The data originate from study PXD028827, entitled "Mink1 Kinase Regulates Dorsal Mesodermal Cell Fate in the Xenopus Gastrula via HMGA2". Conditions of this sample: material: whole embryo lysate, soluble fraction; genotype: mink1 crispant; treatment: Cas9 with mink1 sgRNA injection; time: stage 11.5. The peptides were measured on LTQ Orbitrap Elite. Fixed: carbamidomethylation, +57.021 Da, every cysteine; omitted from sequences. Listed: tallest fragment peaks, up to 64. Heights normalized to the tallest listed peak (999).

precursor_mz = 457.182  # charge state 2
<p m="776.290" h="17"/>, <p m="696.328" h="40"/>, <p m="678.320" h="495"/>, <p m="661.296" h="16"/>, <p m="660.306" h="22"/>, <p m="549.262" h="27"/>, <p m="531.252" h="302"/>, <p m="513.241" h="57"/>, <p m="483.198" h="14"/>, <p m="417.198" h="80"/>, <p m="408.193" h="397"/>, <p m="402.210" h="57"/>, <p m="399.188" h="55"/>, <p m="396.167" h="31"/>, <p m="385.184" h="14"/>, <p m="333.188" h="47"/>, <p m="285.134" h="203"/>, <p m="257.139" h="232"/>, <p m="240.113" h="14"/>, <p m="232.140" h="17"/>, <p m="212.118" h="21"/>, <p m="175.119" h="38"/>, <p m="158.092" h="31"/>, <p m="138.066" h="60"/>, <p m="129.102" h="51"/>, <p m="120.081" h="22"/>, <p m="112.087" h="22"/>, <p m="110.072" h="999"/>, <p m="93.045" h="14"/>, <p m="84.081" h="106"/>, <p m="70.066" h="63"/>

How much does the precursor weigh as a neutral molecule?
Using (m/z − 1.00728) × 2, the mass is 912.349 Da.

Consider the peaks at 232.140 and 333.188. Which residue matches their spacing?
Peak-to-peak difference 101.048; matches threonine (T), residue mass 101.048.

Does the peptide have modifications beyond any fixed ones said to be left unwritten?
Yes, as follows: phosphorylation on S4.

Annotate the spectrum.
Imm-H 110.072
Imm-R-17 112.087
Imm-F 120.081
y1-17 158.092
y1 175.119
y2 232.140
a2 257.139
b2 285.134
y3 333.188
b3-18 396.167
y4-98 402.210
p-98(2+) 408.193
b4-98 483.198
y5-98 531.252
y6-98 678.320
y6 776.290

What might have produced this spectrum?
HFES[Phospho]TGR, almost certain

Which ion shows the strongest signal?
The ion Imm-H gives the peak at m/z 110.072; it corresponds to the immonium ion of histidine.